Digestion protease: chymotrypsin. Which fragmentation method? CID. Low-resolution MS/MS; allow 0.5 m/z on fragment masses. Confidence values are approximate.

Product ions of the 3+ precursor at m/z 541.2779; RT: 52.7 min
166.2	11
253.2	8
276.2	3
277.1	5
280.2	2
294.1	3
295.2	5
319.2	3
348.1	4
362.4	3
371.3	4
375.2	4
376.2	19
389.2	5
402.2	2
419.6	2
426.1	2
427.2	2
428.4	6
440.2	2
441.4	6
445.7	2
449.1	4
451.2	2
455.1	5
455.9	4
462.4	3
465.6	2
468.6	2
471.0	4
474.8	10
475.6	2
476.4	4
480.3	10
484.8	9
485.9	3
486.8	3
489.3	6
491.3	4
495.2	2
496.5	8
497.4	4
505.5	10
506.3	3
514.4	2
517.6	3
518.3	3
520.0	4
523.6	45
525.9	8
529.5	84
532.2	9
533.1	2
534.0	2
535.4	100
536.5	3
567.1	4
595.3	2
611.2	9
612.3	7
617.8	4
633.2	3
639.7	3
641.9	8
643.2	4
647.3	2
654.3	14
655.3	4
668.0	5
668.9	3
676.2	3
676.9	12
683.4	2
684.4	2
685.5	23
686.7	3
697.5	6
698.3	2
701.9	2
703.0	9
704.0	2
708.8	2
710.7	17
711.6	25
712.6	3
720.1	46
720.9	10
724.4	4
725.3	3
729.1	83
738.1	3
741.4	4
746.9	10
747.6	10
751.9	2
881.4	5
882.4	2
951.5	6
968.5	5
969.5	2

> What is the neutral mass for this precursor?
From (m/z − 1.00728) × 3 we get 1620.812 Da.

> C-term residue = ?
Phenylalanine, F.

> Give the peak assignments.
166.2 is y(1), 253.2 is y(2), 654.3 is y(6), 881.4 is y(8), 747.6 is y(13)(2+), 741.4 is b(6), 968.5 is b(8), 484.8 is b(8)(2+), 641.9 is b(11)(2+), 685.5 is b(12)(2+), 729.1 is b(13)(2+), 720.1 is b(13)-H2O(2+), 535.4 is precursor-H2O(3+), 655.3 is y(6) M+1, 882.4 is y(8) M+1, 969.5 is b(8) M+1

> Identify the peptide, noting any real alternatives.
QVRDIENLKDASSF (prob. 99%)

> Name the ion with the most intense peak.
Peak at m/z 535.4, assigned precursor-H2O(3+): the whole peptide after loss of water.